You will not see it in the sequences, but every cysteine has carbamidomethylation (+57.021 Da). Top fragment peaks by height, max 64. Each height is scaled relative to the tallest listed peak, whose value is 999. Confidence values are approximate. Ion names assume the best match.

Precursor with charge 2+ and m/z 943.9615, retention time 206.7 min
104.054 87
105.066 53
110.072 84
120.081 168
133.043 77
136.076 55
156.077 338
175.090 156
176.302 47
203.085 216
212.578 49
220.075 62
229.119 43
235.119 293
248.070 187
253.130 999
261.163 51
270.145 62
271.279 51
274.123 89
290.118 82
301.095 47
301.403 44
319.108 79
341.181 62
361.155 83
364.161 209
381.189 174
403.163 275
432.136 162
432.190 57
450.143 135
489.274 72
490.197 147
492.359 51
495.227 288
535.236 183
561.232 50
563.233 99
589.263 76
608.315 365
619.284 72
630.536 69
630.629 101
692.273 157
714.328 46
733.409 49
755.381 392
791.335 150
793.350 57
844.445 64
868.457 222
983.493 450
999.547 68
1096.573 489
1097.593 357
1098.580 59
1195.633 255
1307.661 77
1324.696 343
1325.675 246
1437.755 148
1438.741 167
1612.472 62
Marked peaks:
| m/z | ion |
|---|---|
| 253.130 | y2 |
| 1096.573 | y9 |
| 983.493 | y8 |
| 755.381 | y6 |
| 608.315 | y5 |
| 1324.696 | y11 |
| 156.077 | y1 |
| 235.119 | y2-18 |
| 495.227 | y4 |
| 403.163 | int(CLE) |
| 1195.633 | y10 |
| 868.457 | y7 |
| 203.085 | b2 |
| 364.161 | y3-17 |
| 248.070 | int(SC) |
| 535.236 | a5 |
| 381.189 | y3 |
| 120.081 | F immonium |
| 432.136 | b4-18 |
| 692.273 | b6 |
| 175.090 | a2 |
| 791.335 | b7 |
| 1437.755 | y12 |
| 490.197 | int(SCLE) |
| 450.143 | b4 |
| 563.233 | b5 |
| 274.123 | int(CL) |
| 104.054 | M immonium |
| 110.072 | H immonium |
| 361.155 | int(SCL) |
| 290.118 | b3 |
| 319.108 | int(ASC) |
| 133.043 | C(cam) immonium |
| 1307.661 | y11-17 |
| 489.274 | int(LDLF) |
| 220.075 | int(SC-28) |
| 432.190 | int(ASCL) |
| 301.095 | int(ASC-18) |
| 229.119 | int(EV) |
Proposed peptides:
1. MASCLEVLDLFLNQPH - confident
Mods: only the fixed ones
Chemical formula: C83H131N21O25S2
Precursor error: +1.0 ppm
Intensity explained: 79%
Bond coverage: 14 of 15
From protein: Fatty acid synthase (FASN, P49327)
Residues: 2088-2103
Protein's organism: Homo sapiens

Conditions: Organism of origin: Homo sapiens. Fragmentation = HCD.